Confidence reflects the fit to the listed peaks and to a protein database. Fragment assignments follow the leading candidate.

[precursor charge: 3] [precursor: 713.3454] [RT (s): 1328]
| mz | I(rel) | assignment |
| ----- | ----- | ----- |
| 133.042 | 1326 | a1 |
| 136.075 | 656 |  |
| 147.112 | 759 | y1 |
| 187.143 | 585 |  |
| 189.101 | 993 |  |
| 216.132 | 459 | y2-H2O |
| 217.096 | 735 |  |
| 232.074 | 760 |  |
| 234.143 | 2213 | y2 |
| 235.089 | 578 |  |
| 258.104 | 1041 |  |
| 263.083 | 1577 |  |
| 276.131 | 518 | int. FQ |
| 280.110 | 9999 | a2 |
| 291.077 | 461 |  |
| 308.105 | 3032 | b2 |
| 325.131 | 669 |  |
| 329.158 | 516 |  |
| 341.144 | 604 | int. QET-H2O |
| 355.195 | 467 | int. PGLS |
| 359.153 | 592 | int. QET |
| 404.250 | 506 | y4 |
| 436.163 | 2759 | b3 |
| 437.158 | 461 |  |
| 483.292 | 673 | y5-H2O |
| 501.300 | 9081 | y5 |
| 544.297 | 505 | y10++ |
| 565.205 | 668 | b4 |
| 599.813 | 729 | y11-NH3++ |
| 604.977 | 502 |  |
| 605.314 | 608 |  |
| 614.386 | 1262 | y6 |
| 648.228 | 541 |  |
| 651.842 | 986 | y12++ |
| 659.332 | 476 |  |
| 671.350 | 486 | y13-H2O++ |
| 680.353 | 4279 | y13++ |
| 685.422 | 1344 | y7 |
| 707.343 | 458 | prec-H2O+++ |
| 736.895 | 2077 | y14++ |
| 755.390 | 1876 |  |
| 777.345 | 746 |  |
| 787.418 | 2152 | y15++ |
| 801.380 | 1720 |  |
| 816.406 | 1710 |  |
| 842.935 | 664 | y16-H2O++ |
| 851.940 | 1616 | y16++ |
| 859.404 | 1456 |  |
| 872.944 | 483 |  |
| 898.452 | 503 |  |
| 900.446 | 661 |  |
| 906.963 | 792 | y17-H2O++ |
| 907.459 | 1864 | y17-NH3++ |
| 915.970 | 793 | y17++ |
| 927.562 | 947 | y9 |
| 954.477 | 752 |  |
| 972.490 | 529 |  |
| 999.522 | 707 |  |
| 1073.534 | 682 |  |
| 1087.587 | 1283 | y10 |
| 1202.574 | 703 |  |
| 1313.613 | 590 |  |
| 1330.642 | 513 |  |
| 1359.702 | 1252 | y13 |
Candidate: C[Carbamidomethyl]FQETIGSQC[Carbamidomethyl]GK[Carbamidomethyl]ALPGLSK
Estimated probability: 75%
Could also be: -

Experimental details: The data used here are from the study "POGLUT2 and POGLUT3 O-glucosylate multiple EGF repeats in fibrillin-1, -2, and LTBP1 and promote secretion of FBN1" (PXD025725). Sample species: Homo sapiens. The sample: strain: HEK293T; material: recombinant protein purified from conditioned medium; genotype: wild type; protein: LTBP1. The digestion used trypsin. Data were collected with HCD fragmentation on Q Exactive.